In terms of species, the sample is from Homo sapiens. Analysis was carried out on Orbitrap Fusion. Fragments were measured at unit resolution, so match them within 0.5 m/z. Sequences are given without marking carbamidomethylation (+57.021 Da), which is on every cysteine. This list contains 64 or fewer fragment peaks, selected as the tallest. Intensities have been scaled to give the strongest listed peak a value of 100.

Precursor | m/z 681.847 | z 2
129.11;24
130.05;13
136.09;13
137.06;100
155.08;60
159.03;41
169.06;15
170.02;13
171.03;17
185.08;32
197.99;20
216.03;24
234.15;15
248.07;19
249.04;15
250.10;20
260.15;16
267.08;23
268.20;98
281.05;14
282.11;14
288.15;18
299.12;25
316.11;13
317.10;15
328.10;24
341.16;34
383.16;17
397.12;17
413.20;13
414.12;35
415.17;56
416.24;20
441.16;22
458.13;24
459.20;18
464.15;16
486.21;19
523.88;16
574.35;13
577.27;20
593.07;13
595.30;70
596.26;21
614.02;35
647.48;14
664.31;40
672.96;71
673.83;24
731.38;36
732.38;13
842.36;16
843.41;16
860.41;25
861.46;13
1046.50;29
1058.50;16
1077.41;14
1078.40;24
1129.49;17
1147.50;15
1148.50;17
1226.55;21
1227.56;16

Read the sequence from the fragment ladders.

Since the precursor at m/z 681.847 has charge 2+, its neutral mass is 1361.679 Da.

y series read C-terminus first; origin at water plus a proton (19.018):
y? 155.08: +136.06 = an open gap
y? 268.20: +113.12 = L/I
y? 383.16: +114.96 = D
y? 595.30: +212.14 = a gap consistent with D + P, or L/I + V
y? 731.38: +136.08 = an open gap
y? 860.41: +129.03 = E
y? 1046.50: +186.09 = W
y? 1147.50: +101.00 = T
How far from the last y ion to MH+? 215.19 = a gap consistent with K/Q + S, or N + T

b-ion series, N-terminus onward, starting at 1.007 (a proton):
b2 216.03: +215.02 = a gap consistent with K/Q + S, or N + T
b3 317.10: +101.07 = T

So far the sequence reads {215.02}TWE{136.08}{212.14}DL{136.06}, with masses in place of the unread parts. Any L could be I.

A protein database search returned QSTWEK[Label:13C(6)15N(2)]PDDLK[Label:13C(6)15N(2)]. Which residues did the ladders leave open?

- QS: calculated 215.091, observed 215.02
- K[Label:13C(6)15N(2)]: calculated 136.109, observed 136.08
- PD: calculated 212.080, observed 212.14
- K[Label:13C(6)15N(2)]: calculated 136.109, observed 136.06
Whole peptide: calculated 1361.680 Da, measured 1361.679.

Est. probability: 99%
Fragment ions:
| m/z | ion |
|---|---|
| 137.06 | y1-H2O |
| 155.08 | y1 |
| 159.03 | immonium W |
| 197.99 | b2-H2O |
| 216.03 | b2 |
| 250.10 | y2-H2O |
| 268.20 | y2 |
| 299.12 | b3-H2O |
| 317.10 | b3 |
| 383.16 | y3 |
| 486.21 | b4-NH3 |
| 523.88 | y8++ |
| 574.35 | y9++ |
| 577.27 | y5-H2O |
| 595.30 | y5 |
| 596.26 | y5 13C |
| 672.96 | parent-H2O++ |
| 731.38 | y6 |
| 732.38 | y6 13C |
| 843.41 | y7-NH3 |
| 860.41 | y7 |
| 861.46 | y7 13C |
| 1046.50 | y8 |
| 1077.41 | b9-H2O |
| 1078.40 | b9-NH3 |
| 1147.50 | y9 |